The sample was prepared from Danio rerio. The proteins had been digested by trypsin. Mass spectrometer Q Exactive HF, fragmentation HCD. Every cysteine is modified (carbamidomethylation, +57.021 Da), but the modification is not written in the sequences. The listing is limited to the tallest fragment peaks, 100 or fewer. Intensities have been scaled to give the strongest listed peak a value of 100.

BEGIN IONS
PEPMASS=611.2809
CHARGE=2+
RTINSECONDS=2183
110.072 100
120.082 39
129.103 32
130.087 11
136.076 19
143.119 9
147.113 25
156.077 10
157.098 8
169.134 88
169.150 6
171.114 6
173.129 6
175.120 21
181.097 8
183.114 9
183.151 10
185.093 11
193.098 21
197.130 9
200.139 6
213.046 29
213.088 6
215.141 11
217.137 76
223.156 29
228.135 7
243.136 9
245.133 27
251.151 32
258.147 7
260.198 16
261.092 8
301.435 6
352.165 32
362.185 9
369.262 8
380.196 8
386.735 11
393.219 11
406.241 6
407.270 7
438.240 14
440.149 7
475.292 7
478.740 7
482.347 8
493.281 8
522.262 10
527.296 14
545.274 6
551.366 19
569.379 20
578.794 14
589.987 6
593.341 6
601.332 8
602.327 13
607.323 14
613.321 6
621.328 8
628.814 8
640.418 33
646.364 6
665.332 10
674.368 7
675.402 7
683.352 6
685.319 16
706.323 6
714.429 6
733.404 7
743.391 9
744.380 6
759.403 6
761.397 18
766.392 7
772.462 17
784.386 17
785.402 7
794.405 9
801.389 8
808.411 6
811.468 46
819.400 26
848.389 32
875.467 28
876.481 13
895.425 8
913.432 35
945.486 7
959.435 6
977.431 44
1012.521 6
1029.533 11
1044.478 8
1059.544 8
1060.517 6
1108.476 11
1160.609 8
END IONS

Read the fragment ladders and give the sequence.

Precursor neutral mass is 1220.547 Da (m/z 611.2809, charge state 2+).

y series, C-terminal end first, starting from the mass of water plus a proton (19.018):
y1 147.113: +128.095 = K
y3 393.219: +246.106 = perhaps M(+15.99) + V (order unknown)
y4 522.262: +129.043 = E
y5 685.319: +163.057 = Y
y6 848.389: +163.070 = Y
y7 977.431: +129.042 = E
y8 1108.476: +131.045 = M
Gap from the last y ion to MH+: 113.08 = L/I

These steps get as far as LMEYYE[246.106 Da]K, leaving the gaps open. Leu and Ile weigh the same, so both are written L.

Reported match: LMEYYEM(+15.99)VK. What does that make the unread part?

- M(+15.99)V: calculated 246.104, observed 246.106
Peptide mass: 1220.546 Da (calculated).

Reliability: confident
Peak annotations:
- 129.10: y1-H2O
- 130.09: y1-NH3
- 136.08: imm(Y)
- 147.11: y1
- 217.14: a2
- 245.13: b2
- 393.22: y3
- 522.26: y4
- 621.33: y5-CH4SO
- 685.32: y5
- 784.39: y6-CH4SO
- 848.39: y6
- 913.43: y7-CH4SO
- 959.44: y7-H2O
- 977.43: y7
- 1044.48: y8-CH4SO
- 1108.48: y8